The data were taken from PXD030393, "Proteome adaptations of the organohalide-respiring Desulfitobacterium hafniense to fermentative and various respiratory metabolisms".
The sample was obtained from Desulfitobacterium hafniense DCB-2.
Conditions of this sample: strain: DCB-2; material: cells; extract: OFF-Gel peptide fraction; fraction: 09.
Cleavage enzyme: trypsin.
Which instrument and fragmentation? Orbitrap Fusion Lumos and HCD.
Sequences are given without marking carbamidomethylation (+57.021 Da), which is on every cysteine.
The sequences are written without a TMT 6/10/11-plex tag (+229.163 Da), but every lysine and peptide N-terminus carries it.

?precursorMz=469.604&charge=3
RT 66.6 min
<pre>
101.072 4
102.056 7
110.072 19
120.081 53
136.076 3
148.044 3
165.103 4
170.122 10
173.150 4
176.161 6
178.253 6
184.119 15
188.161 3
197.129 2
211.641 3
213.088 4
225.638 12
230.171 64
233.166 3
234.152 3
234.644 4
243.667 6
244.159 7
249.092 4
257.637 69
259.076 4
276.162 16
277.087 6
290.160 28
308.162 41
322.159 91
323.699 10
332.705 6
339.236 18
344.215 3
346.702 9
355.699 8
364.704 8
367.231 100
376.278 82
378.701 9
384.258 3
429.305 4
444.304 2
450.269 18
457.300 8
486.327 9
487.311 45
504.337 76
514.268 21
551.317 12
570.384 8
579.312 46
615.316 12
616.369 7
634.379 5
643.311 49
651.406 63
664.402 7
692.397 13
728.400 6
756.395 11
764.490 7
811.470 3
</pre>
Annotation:
376.278 → y1 +K
504.337 → y2 +Q
651.406 → y3 +F
764.490 → y4 +L
367.231 → b1 +H
184.119 → b1^2+
514.268 → b2 +M(+15.99)
257.637 → b2^2+
643.311 → b3 +E
322.159 → b3^2+
756.395 → b4 +L
378.701 → b4^2+
486.327 → y2-H2O
487.311 → y2-NH3
244.159 → y2-NH3^2+
634.379 → y3-NH3
450.269 → b2-CH4SO
579.312 → b3-CH4SO
692.397 → b4-CH4SO
339.236 → a1
615.316 → a3
728.400 → a4
249.092 → internal M(+15.99)E-CO
259.076 → internal M(+15.99)E-H2O
277.087 → internal M(+15.99)E
101.072 → Imm-Q
102.056 → Imm-E
110.072 → Imm-H
120.081 → Imm-F
230.171 → whole tag
Call: HM(+15.99)ELFQK (confidence 0.99)
Mods: oxidation on M2 | Chemical formula: C58[13C]8H105N13[15N]2O16S | Monoisotopic mass: 1405.7794 Da | Bonds covered: 6 of 6 | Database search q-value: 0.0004 | Source protein: Transcriptional regulator, MerR family (Dhaf_2028, B8FRF0) | Residues whose order the peaks leave open: none